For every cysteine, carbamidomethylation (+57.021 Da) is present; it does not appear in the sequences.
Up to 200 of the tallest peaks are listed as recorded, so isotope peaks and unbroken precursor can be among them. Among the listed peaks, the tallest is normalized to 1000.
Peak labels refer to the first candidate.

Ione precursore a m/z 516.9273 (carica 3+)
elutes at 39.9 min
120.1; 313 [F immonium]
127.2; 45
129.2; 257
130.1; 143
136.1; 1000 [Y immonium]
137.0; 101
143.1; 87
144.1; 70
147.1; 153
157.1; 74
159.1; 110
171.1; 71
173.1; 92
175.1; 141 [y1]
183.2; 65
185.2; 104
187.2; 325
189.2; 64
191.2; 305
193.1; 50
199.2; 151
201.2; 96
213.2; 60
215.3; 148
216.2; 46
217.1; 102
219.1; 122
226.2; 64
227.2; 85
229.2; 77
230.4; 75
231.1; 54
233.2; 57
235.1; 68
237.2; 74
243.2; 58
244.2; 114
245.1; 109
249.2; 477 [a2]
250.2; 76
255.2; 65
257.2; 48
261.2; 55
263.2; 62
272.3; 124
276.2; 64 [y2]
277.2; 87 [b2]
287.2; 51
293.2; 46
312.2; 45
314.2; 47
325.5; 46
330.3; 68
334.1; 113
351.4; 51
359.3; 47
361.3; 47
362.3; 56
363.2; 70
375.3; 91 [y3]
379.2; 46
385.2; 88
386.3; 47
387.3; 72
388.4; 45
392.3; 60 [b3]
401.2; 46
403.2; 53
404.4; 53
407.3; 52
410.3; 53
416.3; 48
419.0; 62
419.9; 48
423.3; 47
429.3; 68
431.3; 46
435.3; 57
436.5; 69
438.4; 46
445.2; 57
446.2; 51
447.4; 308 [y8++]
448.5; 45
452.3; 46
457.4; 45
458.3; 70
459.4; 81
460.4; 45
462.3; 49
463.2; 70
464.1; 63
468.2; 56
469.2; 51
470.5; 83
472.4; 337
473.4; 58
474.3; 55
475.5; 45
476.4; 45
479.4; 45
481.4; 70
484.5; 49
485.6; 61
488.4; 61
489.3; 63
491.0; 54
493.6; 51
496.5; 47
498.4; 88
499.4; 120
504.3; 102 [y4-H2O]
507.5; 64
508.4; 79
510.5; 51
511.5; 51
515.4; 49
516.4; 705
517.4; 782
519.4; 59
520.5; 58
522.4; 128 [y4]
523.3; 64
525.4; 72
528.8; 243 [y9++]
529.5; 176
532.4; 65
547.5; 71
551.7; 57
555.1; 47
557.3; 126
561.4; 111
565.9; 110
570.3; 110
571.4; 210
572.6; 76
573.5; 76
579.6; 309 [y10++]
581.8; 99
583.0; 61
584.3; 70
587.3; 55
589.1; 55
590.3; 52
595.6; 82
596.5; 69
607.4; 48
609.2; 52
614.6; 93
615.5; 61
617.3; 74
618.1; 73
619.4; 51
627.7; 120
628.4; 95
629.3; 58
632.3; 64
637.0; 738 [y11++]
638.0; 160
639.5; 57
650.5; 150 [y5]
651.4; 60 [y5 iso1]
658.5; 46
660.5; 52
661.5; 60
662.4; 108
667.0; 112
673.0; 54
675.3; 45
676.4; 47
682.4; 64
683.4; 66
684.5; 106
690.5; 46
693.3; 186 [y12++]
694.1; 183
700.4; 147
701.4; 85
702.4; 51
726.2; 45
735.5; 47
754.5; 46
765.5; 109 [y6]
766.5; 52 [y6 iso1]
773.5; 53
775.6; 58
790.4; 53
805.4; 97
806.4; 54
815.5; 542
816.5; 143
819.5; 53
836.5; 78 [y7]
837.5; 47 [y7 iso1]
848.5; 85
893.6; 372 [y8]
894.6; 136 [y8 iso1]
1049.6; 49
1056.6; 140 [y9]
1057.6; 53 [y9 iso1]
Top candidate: YLDTYGADKFVTR
Confidence in the match: 0.99
Modified residues: none
Calculated monoisotopic mass: 1547.7620 Da
Bonds covered: 12 of 12
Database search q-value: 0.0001
Protein match: Trifunctional enzyme subunit alpha, mitochondrial (A0A913Y906)
Observed mass: 1547.760 Da
Order not fixed by the main ion series: none

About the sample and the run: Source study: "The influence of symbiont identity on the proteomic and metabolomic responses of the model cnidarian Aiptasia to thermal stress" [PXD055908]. Material from Exaiptasia diaphana was analysed. Experimental condition: material: host tissue fraction (symbionts removed). Proteins were proteolysed with trypsin. The mass spectrometer used was Orbitrap Fusion Lumos, with HCD as the fragmentation method. Fragment tolerance: 0.5 m/z.